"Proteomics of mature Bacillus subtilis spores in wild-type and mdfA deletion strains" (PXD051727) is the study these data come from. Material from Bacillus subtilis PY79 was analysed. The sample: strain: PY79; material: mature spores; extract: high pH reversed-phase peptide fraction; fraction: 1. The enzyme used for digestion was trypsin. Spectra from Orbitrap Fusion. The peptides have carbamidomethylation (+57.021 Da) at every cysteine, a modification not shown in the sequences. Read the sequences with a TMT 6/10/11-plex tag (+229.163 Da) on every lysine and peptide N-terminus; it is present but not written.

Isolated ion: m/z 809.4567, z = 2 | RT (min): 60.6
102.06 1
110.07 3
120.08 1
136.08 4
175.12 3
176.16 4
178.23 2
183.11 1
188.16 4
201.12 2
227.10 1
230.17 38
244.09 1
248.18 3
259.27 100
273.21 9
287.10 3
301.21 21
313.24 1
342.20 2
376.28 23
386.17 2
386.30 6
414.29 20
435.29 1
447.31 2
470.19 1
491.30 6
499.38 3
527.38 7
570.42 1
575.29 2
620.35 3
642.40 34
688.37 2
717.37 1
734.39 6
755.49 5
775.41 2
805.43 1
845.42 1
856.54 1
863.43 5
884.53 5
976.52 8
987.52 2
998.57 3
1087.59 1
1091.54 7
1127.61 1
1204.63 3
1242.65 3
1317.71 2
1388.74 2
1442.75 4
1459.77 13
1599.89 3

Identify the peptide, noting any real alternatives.
ALIDIENEDK
Probability: 0.99
Also possible: none

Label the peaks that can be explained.
- intact tag, 230.17
- b4, 642.40
- y1, 376.28
- b1, 301.21
- b2, 414.29
- a1, 273.21
- y6, 976.52
- b3, 527.38
- y7, 1091.54
- y4, 734.39
- a2, 386.30
- y2, 491.30
- b5, 755.49
- y5, 863.43
- b6, 884.53
- b9, 1242.65
- y3, 620.35
- a3, 499.38
- b7, 998.57
- y8, 1204.63
- y9, 1317.71
- LID internal, 342.20
- y5-H2O, 845.42
- b8, 1127.61
- EN internal, 244.09
- a6, 856.54
- y4-NH3, 717.37
- imm E, 102.06
Likely interfering peptide: SEELIGEVVQER [z=2] - y1 175.12, b3 575.29, b4 688.37, b7 987.52, b11 1442.75